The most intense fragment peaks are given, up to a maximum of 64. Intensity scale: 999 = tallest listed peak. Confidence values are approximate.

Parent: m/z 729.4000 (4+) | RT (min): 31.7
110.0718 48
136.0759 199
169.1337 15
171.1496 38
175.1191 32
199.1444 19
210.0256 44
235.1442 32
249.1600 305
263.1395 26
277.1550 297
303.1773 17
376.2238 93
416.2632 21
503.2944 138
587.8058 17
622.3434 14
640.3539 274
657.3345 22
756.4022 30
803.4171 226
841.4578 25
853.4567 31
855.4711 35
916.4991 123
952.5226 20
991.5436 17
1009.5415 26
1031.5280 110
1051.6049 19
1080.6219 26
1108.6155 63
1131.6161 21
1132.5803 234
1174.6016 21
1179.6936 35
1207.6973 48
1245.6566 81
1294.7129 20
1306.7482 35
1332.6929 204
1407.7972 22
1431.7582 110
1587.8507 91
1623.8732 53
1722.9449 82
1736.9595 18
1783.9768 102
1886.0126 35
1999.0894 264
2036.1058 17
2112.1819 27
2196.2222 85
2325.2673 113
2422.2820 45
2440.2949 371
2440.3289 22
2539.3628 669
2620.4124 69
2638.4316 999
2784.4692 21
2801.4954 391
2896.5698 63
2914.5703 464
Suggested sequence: LYVVDEQRKPVGVVSLTDIC[Carbamidomethyl]HSLQR as its M+3 isotope (confidence 0.90)
Elemental formula: C127H211N37O39S
Explained intensity: 24%
Cleavages seen: 10 of 24
Protein match: CBS domain containing protein (ACA1_077280, L8GM13)
Location: 291-315
Taxon: Acanthamoeba castellanii
Precursor neutral mass: 2913.571 Da (M+3 peak)
Order not shown by the fragments: L1-Y2, V4-K9, P10-D18
Ion assignments:
110.0718	immonium H
136.0759	immonium Y
175.1191	y1
249.1600	a2
277.1550	b2
303.1773	y2
376.2238	b3
416.2632	y3
503.2944	y4
622.3434	y5-H2O
640.3539	y5
991.5436	b18-NH3^2+
1131.6161	b9
1999.0894	b18
2112.1819	b19

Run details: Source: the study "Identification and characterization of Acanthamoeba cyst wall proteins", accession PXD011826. The sample derives from Acanthamoeba castellanii str. Neff. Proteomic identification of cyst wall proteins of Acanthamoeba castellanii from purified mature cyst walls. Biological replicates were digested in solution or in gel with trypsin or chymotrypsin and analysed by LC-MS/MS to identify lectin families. Experimental condition: strain: Neff; material: purified mature cyst walls. Digest: trypsin.